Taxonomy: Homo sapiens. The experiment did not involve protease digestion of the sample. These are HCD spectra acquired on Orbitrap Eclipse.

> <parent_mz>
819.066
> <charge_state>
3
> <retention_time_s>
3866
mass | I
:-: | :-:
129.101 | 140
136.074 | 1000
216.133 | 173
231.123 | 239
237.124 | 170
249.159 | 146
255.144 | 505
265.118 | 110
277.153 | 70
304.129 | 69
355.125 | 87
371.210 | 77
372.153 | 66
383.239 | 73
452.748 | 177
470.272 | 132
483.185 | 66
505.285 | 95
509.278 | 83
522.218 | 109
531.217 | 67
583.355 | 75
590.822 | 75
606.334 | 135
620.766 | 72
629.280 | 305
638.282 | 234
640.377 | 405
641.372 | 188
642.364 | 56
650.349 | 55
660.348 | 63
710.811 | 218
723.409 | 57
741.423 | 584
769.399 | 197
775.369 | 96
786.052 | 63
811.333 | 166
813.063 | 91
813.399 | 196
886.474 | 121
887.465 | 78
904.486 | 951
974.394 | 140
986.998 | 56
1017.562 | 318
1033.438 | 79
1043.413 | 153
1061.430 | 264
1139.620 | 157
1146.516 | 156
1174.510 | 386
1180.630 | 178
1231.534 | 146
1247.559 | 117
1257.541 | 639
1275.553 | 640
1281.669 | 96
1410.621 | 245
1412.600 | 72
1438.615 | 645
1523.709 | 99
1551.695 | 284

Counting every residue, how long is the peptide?
Residue count: 21.

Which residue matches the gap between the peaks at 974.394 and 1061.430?
Gap 87.036: serine (S), residue mass 87.032.

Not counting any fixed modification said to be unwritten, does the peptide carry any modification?
Yes, this peptide carries cyclisation to pyroglutamate on the N-terminus.

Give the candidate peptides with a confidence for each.
[Gln->pyro-Glu]-QENQDGRYSLTYIYTGLSKHV
Match confidence: 0.99

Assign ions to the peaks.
{"immonium Y": 136.074, "internal SK": 216.133, "internal TY-CO": 237.124, "internal YI-CO": 249.159, "y_2+": 255.144, "internal TY": 265.118, "internal YI": 277.153, "b_3+": 355.125, "y_7++": 371.210, "internal ENQ": 372.153, "y_3+": 383.239, "y_8++": 452.748, "y_4+": 470.272, "b_4+": 483.185, "b_9-H2O++": 522.218, "b_9++": 531.217, "y_5+": 583.355, "y_10++": 590.822, "b_11-H2O++": 629.280, "b_11++": 638.282, "y_6+": 640.377, "b_12-H2O++": 710.811, "y_7-H2O+": 723.409, "y_7+": 741.423, "b_7+": 811.333, "parent-H2O+++": 813.063, "parent-NH3+++": 813.399, "y_8-H2O+": 886.474, "y_8-NH3+": 887.465, "y_8+": 904.486, "b_8+": 974.394, "y_17++": 986.998, "y_9+": 1017.562, "a_9+": 1033.438, "b_9-H2O+": 1043.413, "b_9+": 1061.430, "a_10+": 1146.516, "b_10+": 1174.510, "y_10+": 1180.630, "a_11+": 1247.559, "b_11-H2O+": 1257.541, "b_11+": 1275.553, "y_11+": 1281.669, "a_12+": 1410.621, "b_12+": 1438.615, "a_13+": 1523.709, "b_13+": 1551.695}

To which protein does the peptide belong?
Zinc-alpha-2-glycoprotein (AZGP1, P25311), residues 21 to 41.

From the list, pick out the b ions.
b3, b4, b7, b8, b9, b10, b11, b12 and b13.

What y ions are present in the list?
y2, y3, y4, y5, y6, y7, y8, y9, y10, y11 and y17.

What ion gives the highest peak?
The signal at m/z 136.074 corresponds to immonium Y, namely the immonium ion of tyrosine.